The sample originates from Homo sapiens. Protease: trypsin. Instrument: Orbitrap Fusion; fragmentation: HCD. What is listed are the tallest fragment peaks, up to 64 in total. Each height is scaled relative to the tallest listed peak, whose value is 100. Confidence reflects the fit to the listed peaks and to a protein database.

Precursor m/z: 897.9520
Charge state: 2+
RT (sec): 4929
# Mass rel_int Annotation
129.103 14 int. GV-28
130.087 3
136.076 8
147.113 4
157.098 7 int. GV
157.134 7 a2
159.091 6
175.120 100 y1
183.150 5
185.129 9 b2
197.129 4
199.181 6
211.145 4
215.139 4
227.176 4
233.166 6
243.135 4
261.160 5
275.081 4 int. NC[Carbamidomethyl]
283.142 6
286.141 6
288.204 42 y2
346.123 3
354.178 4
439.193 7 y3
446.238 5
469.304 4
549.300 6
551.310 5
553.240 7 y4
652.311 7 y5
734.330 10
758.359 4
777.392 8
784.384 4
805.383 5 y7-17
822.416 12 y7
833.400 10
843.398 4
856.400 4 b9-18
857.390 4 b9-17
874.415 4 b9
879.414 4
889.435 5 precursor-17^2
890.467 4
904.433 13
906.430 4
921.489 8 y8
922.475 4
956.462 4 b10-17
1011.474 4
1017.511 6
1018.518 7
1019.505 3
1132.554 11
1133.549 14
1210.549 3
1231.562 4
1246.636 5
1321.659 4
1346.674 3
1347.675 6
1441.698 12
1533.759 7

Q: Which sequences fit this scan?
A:
  AINC[Carbamidomethyl]ATSGVVGLVNC[Trioxidation]LR (probable)

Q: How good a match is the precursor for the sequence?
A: The theoretical value, m/z 897.9455, yields a relative error of +7.3 ppm.